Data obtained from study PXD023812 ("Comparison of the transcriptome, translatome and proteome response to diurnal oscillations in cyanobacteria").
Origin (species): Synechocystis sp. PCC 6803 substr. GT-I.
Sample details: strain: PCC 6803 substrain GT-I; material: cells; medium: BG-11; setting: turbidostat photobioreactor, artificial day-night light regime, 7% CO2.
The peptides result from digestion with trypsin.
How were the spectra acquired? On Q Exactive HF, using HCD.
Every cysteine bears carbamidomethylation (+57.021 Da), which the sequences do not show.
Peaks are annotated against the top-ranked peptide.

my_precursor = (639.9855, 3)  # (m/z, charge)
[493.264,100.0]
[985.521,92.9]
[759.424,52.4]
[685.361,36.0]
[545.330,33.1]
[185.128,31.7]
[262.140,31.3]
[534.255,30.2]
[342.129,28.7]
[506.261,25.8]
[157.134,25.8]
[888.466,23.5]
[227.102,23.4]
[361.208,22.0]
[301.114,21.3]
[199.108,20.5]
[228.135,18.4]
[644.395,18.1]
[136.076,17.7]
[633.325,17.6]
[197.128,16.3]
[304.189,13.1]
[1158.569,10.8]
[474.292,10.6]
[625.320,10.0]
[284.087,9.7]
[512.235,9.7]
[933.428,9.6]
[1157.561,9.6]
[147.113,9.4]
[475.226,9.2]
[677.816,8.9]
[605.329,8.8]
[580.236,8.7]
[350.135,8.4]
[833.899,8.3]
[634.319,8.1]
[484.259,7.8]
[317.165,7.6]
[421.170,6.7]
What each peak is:
147.113,y1 +K
262.140,y2 +D
361.208,y3 +V
474.292,y4 +I
545.330,y5 +A
644.395,y6 +V
759.424,y7 +D
888.466,y8 +E
985.521,y9 +P
493.264,y9++
1157.561,y11 +GD
185.128,b2 +LA
534.255,b5 +EGY
633.325,b6 +V
933.428,b9 +QGD
484.259,y9-H2O++
157.134,a2
506.261,a5
605.329,a6
199.108,internal PE-CO
227.102,internal PE
228.135,internal VQ
301.114,internal QGD
342.129,internal DPE
350.135,internal EGY
421.170,internal AEGY
512.235,internal PEDVA
625.320,internal PEDVAI
136.076,Y immonium
1158.569,y11 isotope
Top candidate: LAEGYVQGDPEDVAIVDK
Reliability: firm
Mods: none; Monoisotopic mass: 1916.9367 Da; Bonds covered: 13 of 17; Precursor neutral mass: 1916.935 Da